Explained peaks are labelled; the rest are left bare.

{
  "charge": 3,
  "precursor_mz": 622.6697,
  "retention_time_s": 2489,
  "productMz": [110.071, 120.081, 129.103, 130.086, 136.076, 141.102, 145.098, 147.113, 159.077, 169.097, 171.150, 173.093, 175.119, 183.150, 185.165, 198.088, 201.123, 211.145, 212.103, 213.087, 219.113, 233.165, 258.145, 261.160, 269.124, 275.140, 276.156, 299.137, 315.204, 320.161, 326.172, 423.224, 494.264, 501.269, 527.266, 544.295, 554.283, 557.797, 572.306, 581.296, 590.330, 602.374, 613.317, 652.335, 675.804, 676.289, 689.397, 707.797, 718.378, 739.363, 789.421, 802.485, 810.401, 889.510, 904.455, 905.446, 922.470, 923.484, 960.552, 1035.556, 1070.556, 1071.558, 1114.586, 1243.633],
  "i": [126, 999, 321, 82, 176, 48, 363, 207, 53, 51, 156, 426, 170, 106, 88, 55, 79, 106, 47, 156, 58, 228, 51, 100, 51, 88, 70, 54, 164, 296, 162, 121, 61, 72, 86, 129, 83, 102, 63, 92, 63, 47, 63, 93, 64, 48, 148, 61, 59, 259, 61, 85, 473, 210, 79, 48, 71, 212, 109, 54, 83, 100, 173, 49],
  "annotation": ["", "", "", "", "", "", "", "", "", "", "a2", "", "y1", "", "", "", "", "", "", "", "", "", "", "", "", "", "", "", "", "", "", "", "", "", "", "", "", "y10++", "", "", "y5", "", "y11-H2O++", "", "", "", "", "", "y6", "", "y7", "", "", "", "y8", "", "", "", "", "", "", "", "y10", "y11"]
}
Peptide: VVPDLVEPLDAQADTKR (confidence 0.90)
Theoretical neutral mass: 1864.9894 Da | Error: -1.2 ppm | Matched intensity: 11% | Bond coverage: 7 of 16 | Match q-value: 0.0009 | Measured neutral mass: 1864.987 Da | Order not fixed by the main ion series: V1-V6, P8-L9, A13-K16
Likely also present: TAFLASASAFEK (2+), giving y1 147.11, b2 173.09, y2 276.16, b3 320.16, y3 423.22, y4 494.26, y5 581.30, y6 652.34, y7 739.36, y8 810.40, y9 923.48, y10 1070.56

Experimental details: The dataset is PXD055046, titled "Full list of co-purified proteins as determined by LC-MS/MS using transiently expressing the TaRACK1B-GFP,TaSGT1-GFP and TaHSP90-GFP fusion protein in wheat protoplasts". The sample was prepared from Triticum aestivum. The peptides result from digestion with trypsin. Fragmentation type: HCD.